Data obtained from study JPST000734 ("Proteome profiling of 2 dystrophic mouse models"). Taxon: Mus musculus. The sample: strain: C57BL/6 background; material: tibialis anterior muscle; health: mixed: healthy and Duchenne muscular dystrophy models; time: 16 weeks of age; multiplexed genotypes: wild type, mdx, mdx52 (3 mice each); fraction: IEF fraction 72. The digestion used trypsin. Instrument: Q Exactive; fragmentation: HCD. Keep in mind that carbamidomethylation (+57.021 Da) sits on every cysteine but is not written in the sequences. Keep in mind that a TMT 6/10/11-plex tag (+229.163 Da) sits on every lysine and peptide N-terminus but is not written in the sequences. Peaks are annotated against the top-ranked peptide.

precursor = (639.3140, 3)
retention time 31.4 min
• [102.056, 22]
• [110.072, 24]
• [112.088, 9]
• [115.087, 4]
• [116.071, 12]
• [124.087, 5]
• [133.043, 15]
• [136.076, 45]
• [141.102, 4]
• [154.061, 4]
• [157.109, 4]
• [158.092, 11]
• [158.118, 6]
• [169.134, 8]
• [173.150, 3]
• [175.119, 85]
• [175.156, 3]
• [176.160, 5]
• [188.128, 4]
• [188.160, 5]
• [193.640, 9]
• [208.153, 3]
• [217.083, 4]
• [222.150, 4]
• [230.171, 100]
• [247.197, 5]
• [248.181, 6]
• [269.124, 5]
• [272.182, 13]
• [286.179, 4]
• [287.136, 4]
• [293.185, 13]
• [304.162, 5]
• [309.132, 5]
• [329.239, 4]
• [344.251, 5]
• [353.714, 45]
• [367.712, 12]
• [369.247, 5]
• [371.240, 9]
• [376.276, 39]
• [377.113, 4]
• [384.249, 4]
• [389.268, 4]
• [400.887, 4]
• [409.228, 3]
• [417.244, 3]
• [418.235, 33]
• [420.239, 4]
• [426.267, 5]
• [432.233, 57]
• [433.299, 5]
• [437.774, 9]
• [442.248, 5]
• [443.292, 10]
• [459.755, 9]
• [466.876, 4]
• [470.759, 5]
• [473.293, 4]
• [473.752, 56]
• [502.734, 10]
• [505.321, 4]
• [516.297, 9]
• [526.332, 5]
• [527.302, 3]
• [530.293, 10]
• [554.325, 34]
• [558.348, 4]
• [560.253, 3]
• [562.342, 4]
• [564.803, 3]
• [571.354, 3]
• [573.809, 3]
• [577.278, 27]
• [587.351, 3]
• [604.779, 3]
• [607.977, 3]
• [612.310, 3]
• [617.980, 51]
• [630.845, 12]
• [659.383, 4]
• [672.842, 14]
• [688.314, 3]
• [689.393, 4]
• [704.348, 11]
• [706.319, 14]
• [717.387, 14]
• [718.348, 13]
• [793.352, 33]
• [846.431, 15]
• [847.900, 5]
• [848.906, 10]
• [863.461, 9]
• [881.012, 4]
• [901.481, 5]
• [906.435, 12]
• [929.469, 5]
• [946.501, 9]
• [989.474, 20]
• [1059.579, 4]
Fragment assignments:
175.12: y(1)
304.16: y(2)
417.24: y(3)
577.28: y(4)
706.32: y(5)
793.35: y(6)
906.44: y(7)
193.64: b(1)++
443.29: b(2)
222.15: b(2)++
571.35: b(3)
286.18: b(3)++
367.71: b(4)++
863.46: b(5)
432.23: b(5)++
157.11: y(1)-H2O
158.09: y(1)-NH3
287.14: y(2)-NH3
560.25: y(4)-NH3
688.31: y(5)-H2O
989.47: y(8)-CH4SO
426.27: b(2)-NH3
554.33: b(3)-NH3
717.39: b(4)-NH3
846.43: b(5)-NH3
946.50: b(6)-CH4SO
1059.58: b(7)-CH4SO
617.98: precursor-CH4SO+++
377.11: internal SEC
102.06: imm E
112.09: imm R-NH3
133.04: imm C(cam)
136.08: imm Y
230.17: cleaved tag
Top hit: RGQYEM[Oxidation]LSECLER, very high
PTMs: oxidation on M6; Elemental formula: C76[13C]4H131N22[15N]O27S2; Error: +3.7 ppm; Intensity explained: 55%; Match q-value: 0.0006; From protein: Tetratricopeptide repeat protein 7B (Ttc7b, E9Q6P5); Species: Mus musculus